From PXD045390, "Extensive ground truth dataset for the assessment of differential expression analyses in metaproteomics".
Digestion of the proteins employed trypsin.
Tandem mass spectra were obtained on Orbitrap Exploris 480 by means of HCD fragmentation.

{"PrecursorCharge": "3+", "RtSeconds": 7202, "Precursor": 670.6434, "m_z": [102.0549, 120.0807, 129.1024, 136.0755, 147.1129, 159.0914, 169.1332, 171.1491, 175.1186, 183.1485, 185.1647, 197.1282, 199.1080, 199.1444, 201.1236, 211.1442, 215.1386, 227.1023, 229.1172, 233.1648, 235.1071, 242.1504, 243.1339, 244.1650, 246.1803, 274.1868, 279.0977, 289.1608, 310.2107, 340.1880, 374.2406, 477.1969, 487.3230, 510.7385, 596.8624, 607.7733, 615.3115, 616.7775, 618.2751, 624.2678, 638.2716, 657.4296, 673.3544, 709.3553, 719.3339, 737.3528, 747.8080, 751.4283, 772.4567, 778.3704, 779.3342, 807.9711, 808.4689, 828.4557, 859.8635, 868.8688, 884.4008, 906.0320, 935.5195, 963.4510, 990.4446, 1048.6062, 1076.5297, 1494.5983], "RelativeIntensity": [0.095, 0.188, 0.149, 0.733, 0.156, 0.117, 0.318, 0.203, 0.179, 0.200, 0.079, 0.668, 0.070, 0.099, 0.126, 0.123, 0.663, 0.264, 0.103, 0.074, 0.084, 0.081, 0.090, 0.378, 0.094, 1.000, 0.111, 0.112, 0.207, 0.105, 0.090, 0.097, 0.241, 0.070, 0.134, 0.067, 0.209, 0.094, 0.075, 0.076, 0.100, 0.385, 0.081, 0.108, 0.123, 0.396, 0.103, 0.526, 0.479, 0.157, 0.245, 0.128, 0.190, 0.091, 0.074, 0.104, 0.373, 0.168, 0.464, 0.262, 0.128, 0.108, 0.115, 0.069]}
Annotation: 102.0549 -> a1 | 120.0807 -> immonium F | 136.0755 -> immonium Y | 175.1186 -> y1 | 215.1386 -> a2 | 243.1339 -> b2 | 274.1868 -> y2 | 310.2107 -> int LPV | 340.1880 -> b3 | 615.3115 -> y5 | 778.3704 -> y6 | 779.3342 -> y13++ | 884.4008 -> y15++ | 990.4446 -> y8
Peptide call: ELPLPVFGEPDYPEDVR, carrying a calcium ion in place of two protons (+37.947 Da) at an undetermined site
Estimated confidence: probable